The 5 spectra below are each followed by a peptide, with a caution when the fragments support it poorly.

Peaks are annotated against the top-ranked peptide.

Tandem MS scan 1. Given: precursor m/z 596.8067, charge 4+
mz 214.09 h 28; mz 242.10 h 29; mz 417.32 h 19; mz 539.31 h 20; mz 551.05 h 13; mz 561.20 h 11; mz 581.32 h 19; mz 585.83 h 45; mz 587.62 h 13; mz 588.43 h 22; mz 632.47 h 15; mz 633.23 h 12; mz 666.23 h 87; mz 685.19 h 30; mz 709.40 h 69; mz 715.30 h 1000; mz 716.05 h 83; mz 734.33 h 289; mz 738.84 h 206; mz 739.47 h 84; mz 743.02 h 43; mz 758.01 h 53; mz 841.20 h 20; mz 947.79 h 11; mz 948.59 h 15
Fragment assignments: 539.31: y4 | 666.23: y16³⁺ | 715.30: y17³⁺ +F | 738.84: y18³⁺ +A | 242.10: b2 +(cam)-LA | 214.09: a2
Interpretation: (cam)-LAFTDVSIKNFEEFFNLHR
Confidence in the match: very low
Precursor neutral mass: 2383.198 Da

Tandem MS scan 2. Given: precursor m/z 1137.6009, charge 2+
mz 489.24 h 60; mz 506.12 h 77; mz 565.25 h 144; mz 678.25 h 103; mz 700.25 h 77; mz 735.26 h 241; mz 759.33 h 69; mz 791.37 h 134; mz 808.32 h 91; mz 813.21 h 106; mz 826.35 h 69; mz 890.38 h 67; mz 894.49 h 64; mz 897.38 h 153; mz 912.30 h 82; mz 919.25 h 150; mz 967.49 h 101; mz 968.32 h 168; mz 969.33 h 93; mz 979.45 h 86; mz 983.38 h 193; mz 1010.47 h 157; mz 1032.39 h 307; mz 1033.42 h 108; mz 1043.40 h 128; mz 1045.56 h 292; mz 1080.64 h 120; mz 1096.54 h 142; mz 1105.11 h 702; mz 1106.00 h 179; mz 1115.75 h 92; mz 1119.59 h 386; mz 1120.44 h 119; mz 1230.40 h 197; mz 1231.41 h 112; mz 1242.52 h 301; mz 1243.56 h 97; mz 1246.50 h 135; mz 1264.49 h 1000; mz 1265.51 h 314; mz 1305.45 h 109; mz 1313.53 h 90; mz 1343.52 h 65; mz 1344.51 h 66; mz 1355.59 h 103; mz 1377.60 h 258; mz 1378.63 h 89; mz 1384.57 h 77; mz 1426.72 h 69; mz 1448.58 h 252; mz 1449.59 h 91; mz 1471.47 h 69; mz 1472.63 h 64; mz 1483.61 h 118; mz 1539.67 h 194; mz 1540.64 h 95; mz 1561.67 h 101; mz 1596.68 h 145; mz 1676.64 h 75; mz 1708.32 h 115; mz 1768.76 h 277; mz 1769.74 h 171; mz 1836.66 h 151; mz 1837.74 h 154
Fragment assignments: 506.12: y5 | 791.37: y8 +IGD | 890.38: y9 +V | 1242.52: y13 | 1355.59: y14 +L | 1426.72: y15 +A | 1539.67: y16 +L | 1676.64: y17 +D(na) | 967.49: y19²⁺ +EQ | 1045.56: y21²⁺ +GV | 735.26: b7 | 919.25: b9 +LA | 1032.39: b10 +L | 1313.53: b13 +PAI | 1384.57: b14 +A | 1483.61: b15 +V | 1596.68: b16 +I | 1768.76: b18 +GD | 678.25: y7 or y14²⁺ | 1033.42: b10 13C | 1243.56: y13 13C | 1540.64: y16 13C | 1769.74: b18 13C
Interpretation: ALGVEQDLALPAIAVIGDQSSGK with a sodium ion in place of a proton (+21.982 Da); the site is not settled
Confidence in the match: fairly high
Precursor neutral mass: 2273.187 Da

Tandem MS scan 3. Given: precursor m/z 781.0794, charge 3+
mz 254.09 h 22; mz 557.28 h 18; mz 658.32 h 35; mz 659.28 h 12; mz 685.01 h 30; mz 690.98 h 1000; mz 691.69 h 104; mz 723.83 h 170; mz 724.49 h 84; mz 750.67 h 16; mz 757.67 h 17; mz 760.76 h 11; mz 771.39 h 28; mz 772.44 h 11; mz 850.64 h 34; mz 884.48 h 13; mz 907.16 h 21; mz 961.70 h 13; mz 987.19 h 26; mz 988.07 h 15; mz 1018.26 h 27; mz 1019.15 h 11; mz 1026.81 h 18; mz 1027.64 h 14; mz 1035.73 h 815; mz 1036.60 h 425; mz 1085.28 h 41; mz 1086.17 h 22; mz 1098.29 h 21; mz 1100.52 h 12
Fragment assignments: 557.28: y4 | 658.32: y5 +T | 771.39: y6 +I | 884.48: y7 +L | 1100.52: y9 +SE | 850.64: y14²⁺ | 907.16: y15²⁺ +L | 987.19: y16²⁺ +C(cam) | 1035.73: y17²⁺ +P | 690.98: y17³⁺ | 1085.28: y18²⁺ +V | 723.83: y18³⁺ | 1018.26: b18²⁺ | 1098.29: b19²⁺ +C(cam) | 254.09: b3-H2O | 659.28: y5 13C | 772.44: y6 13C
Interpretation: ATVPC(cam)LAEK(cam)LTSELITHIC(cam)K
Confidence in the match: medium
Other possibilities: ATVPC(cam)LAE(cam)KLTSELITHIC(cam)K (very low)
Precursor neutral mass: 2340.216 Da

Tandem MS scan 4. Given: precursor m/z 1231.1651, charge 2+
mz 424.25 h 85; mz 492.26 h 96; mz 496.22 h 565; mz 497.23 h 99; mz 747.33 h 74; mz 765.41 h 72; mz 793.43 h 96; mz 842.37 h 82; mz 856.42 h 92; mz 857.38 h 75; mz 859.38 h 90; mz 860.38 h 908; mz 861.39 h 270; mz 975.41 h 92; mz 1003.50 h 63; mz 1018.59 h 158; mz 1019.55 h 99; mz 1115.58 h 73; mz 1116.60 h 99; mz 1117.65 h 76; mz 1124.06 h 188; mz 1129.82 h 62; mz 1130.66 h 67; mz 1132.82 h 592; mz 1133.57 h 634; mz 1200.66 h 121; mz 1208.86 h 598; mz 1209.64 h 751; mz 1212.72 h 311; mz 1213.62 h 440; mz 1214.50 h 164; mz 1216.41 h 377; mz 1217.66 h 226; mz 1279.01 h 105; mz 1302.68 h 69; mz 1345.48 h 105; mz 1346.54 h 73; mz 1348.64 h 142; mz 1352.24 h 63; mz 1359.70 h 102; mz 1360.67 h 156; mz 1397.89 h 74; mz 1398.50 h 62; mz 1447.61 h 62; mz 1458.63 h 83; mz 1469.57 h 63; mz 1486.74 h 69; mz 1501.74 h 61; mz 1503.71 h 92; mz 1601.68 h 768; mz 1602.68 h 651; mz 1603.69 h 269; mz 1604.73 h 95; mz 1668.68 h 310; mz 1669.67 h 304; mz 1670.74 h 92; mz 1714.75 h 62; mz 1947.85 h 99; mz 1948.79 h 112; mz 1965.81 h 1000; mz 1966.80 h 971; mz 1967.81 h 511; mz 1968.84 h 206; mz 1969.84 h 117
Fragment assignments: 747.33: y7 | 860.38: y8 +I | 1216.41: y11 +LQD | 1345.48: y12 +E | 1458.63: y13 +L | 1668.68: y15 +PL | 1965.81: y18 +PSL | 1124.06: y20²⁺ +R(+10)D | 496.22: b4 | 793.43: b7 +PSL | 1003.50: b9 +PL | 1116.60: b10 +L | 1486.74: b13 +ELQ | 1601.68: b14 +D | 1714.75: b15 +I | 842.37: y8-H2O | 1947.85: y18-H2O | 1469.57: b13-NH3 | 765.41: a7 | 975.41: y9 or a9 | 497.23: b4 13C | 861.39: y8 13C | 1117.65: b10 13C | 1346.54: y12 13C | 1602.68: b14 13C | 1669.67: y15 13C | 1948.79: y18-H2O 13C | 1966.80: y18 13C
Interpretation: TLR(+10)DPSLPLLELQDIMTSVSGR(+10)
Confidence in the match: fairly high
Mods: a heavy SILAC label on R3 and a heavy SILAC label on R22
Formula: C93[13C]12H181N21[15N]8O35S
Precursor mass error: -0.2 ppm
Precursor neutral mass: 2460.316 Da
Stretches of unproven order: T1-L2, R3-D4, P5-L7, P8-L9, L12-Q13, M16-R22

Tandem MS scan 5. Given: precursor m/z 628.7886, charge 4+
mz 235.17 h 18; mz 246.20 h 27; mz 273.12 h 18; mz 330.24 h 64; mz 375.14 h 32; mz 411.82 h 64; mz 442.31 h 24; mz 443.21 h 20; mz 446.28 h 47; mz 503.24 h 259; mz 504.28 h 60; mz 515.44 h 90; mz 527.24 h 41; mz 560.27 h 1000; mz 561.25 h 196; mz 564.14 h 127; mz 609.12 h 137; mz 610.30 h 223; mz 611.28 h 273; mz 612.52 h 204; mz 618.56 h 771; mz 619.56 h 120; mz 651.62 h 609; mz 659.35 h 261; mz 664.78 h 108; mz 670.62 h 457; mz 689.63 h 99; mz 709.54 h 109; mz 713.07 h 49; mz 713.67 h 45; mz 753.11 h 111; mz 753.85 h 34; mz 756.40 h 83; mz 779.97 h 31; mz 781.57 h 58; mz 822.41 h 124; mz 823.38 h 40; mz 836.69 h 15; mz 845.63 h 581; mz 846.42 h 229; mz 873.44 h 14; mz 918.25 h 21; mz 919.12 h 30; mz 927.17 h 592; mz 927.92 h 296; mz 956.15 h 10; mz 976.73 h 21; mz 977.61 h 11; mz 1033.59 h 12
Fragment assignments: 246.20: y2 +AR | 446.28: y4 +AE | 503.24: y5 +G | 560.27: y6 +G | 659.35: y7 +V | 330.24: y7²⁺ | 822.41: y8 +Y | 411.82: y8²⁺ | 515.44: b9²⁺ | 709.54: b12²⁺ +TTW | 753.11: b13²⁺ +S | 781.57: b14²⁺ +G | 845.63: b15²⁺ +Q | 564.14: b15³⁺ | 927.17: b16²⁺ +Y | 618.56: b16³⁺ | 976.73: b17²⁺ +V | 651.62: b17³⁺ | 670.62: b18³⁺ +G | 689.63: b19³⁺ +G | 561.25: y6 13C | 823.38: y8 13C
Interpretation: NNYRN(deam)AHSATTWSGQYVGGAEAR as its M+1 isotope
Confidence in the match: low
Other possibilities: N(deam)N(deam)YRNAHSATTWSGQYVGGAEAR (very low); N(deam)NYRN(deam)AHSATTWSGQYVGGAEAR (very low); NN(deam)YRN(deam)AHSATTWSGQYVGGAEAR (very low)
Precursor neutral mass: 2511.125 Da (M+1 peak)

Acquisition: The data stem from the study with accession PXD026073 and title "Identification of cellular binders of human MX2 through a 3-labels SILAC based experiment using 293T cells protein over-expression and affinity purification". Source organism: Homo sapiens. Proteolysis was carried out with trypsin. Spectra were acquired on LTQ Orbitrap Velos. Fragment m/z values are accurate only to about 0.5.